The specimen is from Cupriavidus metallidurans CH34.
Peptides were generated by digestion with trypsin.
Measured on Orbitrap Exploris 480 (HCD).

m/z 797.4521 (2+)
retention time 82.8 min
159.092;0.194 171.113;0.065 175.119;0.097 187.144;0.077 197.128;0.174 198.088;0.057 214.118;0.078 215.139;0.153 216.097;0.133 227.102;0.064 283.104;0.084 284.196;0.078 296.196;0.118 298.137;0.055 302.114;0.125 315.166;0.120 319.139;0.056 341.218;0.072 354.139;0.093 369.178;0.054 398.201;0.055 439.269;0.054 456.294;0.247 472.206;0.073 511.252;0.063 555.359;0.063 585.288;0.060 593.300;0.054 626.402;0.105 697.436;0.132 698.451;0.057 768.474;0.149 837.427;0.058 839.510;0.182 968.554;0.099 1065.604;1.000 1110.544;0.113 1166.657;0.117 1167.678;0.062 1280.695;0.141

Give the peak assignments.
y1 +R 175.119
y4 +PAI 456.294
y5 +V 555.359
y6 +A 626.402
y7 +A 697.436
y8 +A 768.474
y9 +A 839.510
y10 +E 968.554
y11 +P 1065.604
y12 +T 1166.657
y13 +N 1280.695
b2 +IT 215.139
y4-NH3 439.269
b2-H2O 197.128
b3-H2O 296.196
a2 187.144
int. AV 171.113
int. NT-H2O 198.088
int. VN 214.118
int. NT 216.097
int. PE 227.102
int. TVN 315.166
int. PEAA 369.178
int. PEAAAA 511.252

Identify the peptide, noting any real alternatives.
1) ITVNTPEAAAAVPAIR	99%

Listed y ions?
y1, y4, y5, y6, y7, y8, y9, y10, y11, y12 and y13.

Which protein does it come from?
4-hydroxy-3-methylbut-2-en-1-yl diphosphate synthase (flavodoxin) (ispG, Q1LLJ1), residues 72 to 87.

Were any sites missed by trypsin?
No, none.

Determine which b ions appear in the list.
b2.